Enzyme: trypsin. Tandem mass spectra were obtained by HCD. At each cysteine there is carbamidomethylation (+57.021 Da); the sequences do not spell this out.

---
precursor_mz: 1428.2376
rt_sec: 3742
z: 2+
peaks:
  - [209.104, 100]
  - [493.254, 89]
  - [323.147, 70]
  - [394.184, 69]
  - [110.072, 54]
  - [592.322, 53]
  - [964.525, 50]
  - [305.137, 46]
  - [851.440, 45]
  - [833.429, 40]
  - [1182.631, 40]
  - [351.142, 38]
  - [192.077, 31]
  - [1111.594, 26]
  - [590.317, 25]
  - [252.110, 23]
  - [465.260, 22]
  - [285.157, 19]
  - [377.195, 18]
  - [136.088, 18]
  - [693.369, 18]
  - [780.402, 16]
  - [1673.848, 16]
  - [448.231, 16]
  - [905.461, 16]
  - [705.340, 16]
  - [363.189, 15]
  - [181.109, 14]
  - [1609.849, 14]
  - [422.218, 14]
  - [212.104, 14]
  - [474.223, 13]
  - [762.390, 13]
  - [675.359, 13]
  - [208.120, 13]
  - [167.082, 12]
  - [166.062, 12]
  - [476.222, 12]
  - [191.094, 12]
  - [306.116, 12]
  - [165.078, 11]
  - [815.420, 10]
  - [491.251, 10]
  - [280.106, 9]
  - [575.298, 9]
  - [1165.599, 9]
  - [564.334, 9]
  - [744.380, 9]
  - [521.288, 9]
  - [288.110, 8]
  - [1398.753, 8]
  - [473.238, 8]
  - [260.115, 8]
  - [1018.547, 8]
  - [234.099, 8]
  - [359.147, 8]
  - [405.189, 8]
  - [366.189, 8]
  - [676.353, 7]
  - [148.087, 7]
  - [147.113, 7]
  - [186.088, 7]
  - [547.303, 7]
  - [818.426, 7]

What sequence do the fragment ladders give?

Converting the precursor at m/z 1428.2376 (2+) to neutral mass gives 2854.461 Da.

y series, read from the C-terminus, starting from water plus a proton (19.018):
y1 147.113: +128.095 = K
y3 363.189: +216.076 = maybe D + T, or E + S; order not shown
y4 491.251: +128.062 = Q
y5 590.317: +99.066 = V
y6 705.340: +115.023 = D
y7 818.426: +113.086 = L/I
y8 905.461: +87.035 = S
y9 1018.547: +113.086 = L/I
y 1673.848: +655.301 = an unread stretch
Last y ion to whole peptide (MH+): 1181.62 = an unread stretch

b fragments, read from the N-terminus, starting with one proton (1.007):
b2 209.104: +208.097 = maybe A + H; order not shown
b3 323.147: +114.043 = N
b4 394.184: +71.037 = A
b5 493.254: +99.070 = V
b6 592.322: +99.068 = V
b7 693.369: +101.047 = T
b8 780.402: +87.033 = S
b9 851.440: +71.038 = A
b10 964.525: +113.085 = L/I
b11 1111.594: +147.069 = F
b12 1182.631: +71.037 = A

That gives <gap 208.097>NAVVTSALFA<gap 655.301>LSLDVQ<gap 216.076>K; these steps do not settle the rest. L = Leu or Ile.

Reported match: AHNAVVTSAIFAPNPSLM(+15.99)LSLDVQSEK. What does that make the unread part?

The gap of 208.097 is AH, calculated 208.096.
The gap of 655.301 is PNPSLM(+15.99), calculated 655.300.
The gap of 216.076 is SE, calculated 216.075.
Total: 2854.453 Da calculated, 2854.461 Da from the precursor.

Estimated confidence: 99%
Explained peaks:
147.113 → y1
363.189 → y3
491.251 → y4
590.317 → y5
705.340 → y6
818.426 → y7
905.461 → y8
1018.547 → y9
1673.848 → y15
209.104 → b2
323.147 → b3
394.184 → b4
493.254 → b5
592.322 → b6
693.369 → b7
780.402 → b8
851.440 → b9
964.525 → b10
1111.594 → b11
1182.631 → b12
473.238 → y4-18
474.223 → y4-17
1398.753 → y13-64
1609.849 → y15-64
191.094 → b2-18
305.137 → b3-18
476.222 → b5-17
575.298 → b6-17
675.359 → b7-18
762.390 → b8-18
833.429 → b9-18
181.109 → a2
366.189 → a4
465.260 → a5
186.088 → int. NA
212.104 → int. PN
252.110 → int. HN
285.157 → int. NAV
422.218 → int. HNAV
110.072 → Imm-H